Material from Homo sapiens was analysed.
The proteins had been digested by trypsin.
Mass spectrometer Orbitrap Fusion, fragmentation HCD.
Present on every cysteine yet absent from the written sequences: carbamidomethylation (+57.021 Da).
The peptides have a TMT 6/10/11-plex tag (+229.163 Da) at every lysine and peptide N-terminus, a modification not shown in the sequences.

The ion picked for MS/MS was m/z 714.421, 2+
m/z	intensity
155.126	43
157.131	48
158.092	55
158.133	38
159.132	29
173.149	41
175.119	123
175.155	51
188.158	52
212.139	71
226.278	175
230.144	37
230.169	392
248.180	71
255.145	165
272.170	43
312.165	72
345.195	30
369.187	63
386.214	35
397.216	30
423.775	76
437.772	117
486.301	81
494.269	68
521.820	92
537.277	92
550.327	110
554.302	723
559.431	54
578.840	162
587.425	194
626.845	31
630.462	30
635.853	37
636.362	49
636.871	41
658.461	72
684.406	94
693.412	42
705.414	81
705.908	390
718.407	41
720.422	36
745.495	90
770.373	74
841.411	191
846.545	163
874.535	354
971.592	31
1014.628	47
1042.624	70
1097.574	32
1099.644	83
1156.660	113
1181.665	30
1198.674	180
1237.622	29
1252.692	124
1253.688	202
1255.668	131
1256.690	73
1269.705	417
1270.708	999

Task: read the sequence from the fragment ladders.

The precursor appears at m/z 714.421 with charge 2+; its neutral mass is 1426.827 Da.

The y ladder begins at 19.018 (water plus a proton) and is read from the C-terminus:
y1 175.119: +156.101 = R
y2 272.170: +97.051 = P
y? 386.214: +114.044 = tentatively N, or G + G
y? 554.302: +168.088 = tentatively A + P, order unknown
y? 770.373: +216.071 = tentatively D + T, or E + S, order unknown
y? 841.411: +71.038 = A
Remainder from the last y ion to MH+: 586.42 = K(+229.16) with the terminal +229.16

b fragments, read from the N-terminus, starting with one proton (1.007):
b1 587.425: +586.418 = K(+229.16) with the terminal +229.16
b2 658.461: +71.036 = A
b3 745.495: +87.034 = S
b4 874.535: +129.040 = E
b5 971.592: +97.057 = P
b6 1042.624: +71.032 = A
b7 1099.644: +57.020 = G
b8 1156.660: +57.016 = G
From the end of the b ladder to the whole peptide (MH+, less water): 253.16 = tentatively P + R, order unknown

Match: KASEPAGGPR, calculated mass 1426.830 Da.

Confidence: confident
Peak annotations:
554.302	y6
230.169	whole tag
705.908	precursor-NH3++
874.535	b4
587.425	b1
841.411	y9
255.145	y2-NH3
846.545	a4
578.840	b8++
175.119	y1
1156.660	b8
550.327	b7++
537.277	y6-NH3
521.820	b6++
745.495	b3
1099.644	b7
705.414	precursor-H2O++
486.301	b5++
770.373	y8
312.165	y3-NH3
658.461	b2
1042.624	b6
369.187	y4-NH3
158.092	y1-NH3
559.431	a1
1014.628	a6
272.170	y2
386.214	y4
971.592	b5
630.462	a2